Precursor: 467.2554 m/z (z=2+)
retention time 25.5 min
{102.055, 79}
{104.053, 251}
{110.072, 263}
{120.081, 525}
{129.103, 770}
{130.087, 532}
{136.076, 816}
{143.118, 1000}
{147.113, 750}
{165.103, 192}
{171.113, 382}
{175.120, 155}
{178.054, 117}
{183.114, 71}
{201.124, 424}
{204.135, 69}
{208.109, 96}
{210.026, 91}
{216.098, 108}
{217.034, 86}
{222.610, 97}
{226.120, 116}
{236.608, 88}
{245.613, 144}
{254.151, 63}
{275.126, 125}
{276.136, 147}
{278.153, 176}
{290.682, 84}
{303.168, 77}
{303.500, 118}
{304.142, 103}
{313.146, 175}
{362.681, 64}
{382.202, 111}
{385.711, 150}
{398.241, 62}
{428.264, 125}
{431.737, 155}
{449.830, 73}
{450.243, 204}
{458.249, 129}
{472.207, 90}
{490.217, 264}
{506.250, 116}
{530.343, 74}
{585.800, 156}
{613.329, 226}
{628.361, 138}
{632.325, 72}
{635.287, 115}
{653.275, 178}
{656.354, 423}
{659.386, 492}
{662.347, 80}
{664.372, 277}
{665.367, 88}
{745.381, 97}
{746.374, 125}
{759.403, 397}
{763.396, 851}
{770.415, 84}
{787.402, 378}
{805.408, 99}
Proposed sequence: AVTRPMMK
Probability: 0.99
Competing matches: -
PTMs: none; Monoisotopic mass: 932.4936 Da; Mass error: +2.9 ppm; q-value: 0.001; Precursor neutral mass: 932.496 Da; Order not shown by the fragments: P5-M6
Assignments: {"a2": 143.12, "y6": 763.40, "y1-H2O": 129.10, "y1": 147.11, "y1-NH3": 130.09, "VT internal": 201.12, "b6": 656.35, "a7": 759.40, "b2": 171.11, "b7": 787.40, "imm M": 104.05, "y2": 278.15, "y7(2+)": 431.74, "a6": 628.36, "precursor-H2O(2+)": 458.25, "y6-NH3": 746.37, "b4": 428.26, "y4": 506.25, "y6(2+)": 382.20, "y6-H2O": 745.38, "y5": 662.35, "VT-H2O internal": 183.11, "b3-H2O": 254.15}

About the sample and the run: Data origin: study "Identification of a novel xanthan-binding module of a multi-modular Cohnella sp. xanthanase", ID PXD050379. The biological source of the sample is Cohnella sp. Conditions of this sample: strain: 56 VKM B-36720; genome: JAZDQE000000000; material: culture supernatant (secretome); extract: in-gel tryptic digest. The proteins had been digested by trypsin. Spectra were acquired by HCD fragmentation; the instrument was Q Exactive HF.